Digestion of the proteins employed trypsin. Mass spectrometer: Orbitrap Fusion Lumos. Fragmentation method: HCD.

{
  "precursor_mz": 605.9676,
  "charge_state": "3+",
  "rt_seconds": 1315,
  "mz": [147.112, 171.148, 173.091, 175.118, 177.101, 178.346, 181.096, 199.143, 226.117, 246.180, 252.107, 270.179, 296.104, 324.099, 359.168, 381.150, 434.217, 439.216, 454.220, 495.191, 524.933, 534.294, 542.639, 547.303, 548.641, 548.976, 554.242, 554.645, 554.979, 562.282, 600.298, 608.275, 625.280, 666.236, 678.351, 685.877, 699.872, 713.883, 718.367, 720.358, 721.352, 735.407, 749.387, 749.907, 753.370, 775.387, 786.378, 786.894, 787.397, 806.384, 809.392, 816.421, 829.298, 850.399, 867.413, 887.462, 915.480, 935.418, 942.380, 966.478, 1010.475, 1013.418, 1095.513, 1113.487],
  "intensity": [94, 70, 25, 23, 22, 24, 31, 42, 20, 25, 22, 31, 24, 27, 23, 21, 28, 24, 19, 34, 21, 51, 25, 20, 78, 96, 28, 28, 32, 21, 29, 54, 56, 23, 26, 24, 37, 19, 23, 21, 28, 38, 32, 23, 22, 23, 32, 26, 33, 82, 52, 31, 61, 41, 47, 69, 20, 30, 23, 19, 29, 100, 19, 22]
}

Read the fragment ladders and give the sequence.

A precursor at m/z 605.9676 with charge 3+ means a neutral mass of 1814.881 Da.

Beginning at water plus a proton (19.018), read the y ions from the C-terminus:
y1 147.112: +128.094 = K
y3 439.216: +292.104 = possibly E + Y (order not shown)
y4 554.242: +115.026 = D
y5 625.280: +71.038 = A
y6 753.370: +128.090 = K
y7 867.413: +114.043 = N
y8 966.478: +99.065 = V
y9 1095.513: +129.035 = E
Final y -> MH+: 720.38 = an open gap

The b series is read from the N-terminus and starts from a proton (1.007):
b 381.150: +380.143 = an open gap
b 495.191: +114.041 = N
b 608.275: +113.084 = L/I
b 721.352: +113.077 = L/I
b 850.399: +129.047 = E

So far the sequence reads [gap 380.143]NLLEVNKAD[gap 292.104]K, with masses in place of the unread parts. Leu and Ile weigh the same, so both are written L.

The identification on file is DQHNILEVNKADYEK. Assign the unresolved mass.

- DQH: calculated 380.144, observed 380.143
- YE: calculated 292.106, observed 292.104
Peptide mass: 1814.880 Da (calculated).

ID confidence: 99%
Peak identities: 147.112 -> y1+, 625.280 -> y5+, 608.275 -> b5+, 867.413 -> y7+, 850.399 -> b7+, 495.191 -> b4+, 787.397 -> y13++ isotope, 600.298 -> precursor-NH3+++, 434.217 -> y7++, 554.242 -> y4+, 721.352 -> b6+, 786.894 -> y13++, 439.216 -> y3+, 718.367 -> y12++, 753.370 -> y6+, 381.150 -> b3+, 524.933 -> y13+++, 966.478 -> y8+, 1095.513 -> y9+
Probably co-isolated: VVAIYC[Carbamidomethyl]DEDK, 2+, precursor 606.28. Ions: 199.143 -> b2+, 270.179 -> b3+, 666.236 -> y5+, 829.298 -> y6+, 942.380 -> y7+, 1013.418 -> y8+